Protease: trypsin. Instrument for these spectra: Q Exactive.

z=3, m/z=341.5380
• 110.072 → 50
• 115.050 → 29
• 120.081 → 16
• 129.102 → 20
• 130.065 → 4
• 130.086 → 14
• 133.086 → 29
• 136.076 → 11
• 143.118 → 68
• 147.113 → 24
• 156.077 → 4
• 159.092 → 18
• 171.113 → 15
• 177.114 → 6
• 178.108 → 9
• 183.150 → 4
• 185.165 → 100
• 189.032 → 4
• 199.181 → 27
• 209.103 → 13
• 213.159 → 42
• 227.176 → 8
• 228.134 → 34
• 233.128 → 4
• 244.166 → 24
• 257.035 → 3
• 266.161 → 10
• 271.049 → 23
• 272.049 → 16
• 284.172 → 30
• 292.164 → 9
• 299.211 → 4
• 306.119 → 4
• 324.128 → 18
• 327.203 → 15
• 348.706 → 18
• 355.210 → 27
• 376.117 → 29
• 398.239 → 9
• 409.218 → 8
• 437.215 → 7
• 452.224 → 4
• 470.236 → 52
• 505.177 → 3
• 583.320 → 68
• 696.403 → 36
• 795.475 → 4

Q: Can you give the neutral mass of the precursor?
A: M = (m/z − 1.00728) × 3 = 1021.592 Da.

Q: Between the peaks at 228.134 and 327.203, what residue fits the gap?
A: Gap 99.069: valine (V), residue mass 99.068.

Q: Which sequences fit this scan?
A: GGIVLIDAHK (very high)

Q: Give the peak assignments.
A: imm(H) at 110.072 | b2 at 115.050 | y1-H2O at 129.102 | y1-NH3 at 130.086 | int GI-CO at 143.118 | y1 at 147.113 | int GI at 171.113 | y3++ at 178.108 | int IV-CO at 185.165 | int LI-CO at 199.181 | int AH at 209.103 | int IV at 213.159 | int LI at 227.176 | b3 at 228.134 | y2-H2O at 266.161 | y2 at 284.172 | y5++ at 292.164 | int DAH at 324.128 | b4 at 327.203 | y6++ at 348.706 | y3 at 355.210 | y7++ at 398.239 | int IDAH at 437.215 | y4-H2O at 452.224 | y4 at 470.236 | y5 at 583.320 | y6 at 696.403 | y7 at 795.475

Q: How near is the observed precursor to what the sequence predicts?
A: The theoretical m/z is 341.5380, which gives an error of +0.1 ppm.

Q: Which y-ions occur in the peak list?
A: y1, y2, y3, y4, y5, y6 and y7.

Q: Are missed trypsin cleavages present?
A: Zero missed sites.

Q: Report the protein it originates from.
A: HECT-type E3 ubiquitin transferase (Herc1, E9PZP8), residues 3615 to 3624.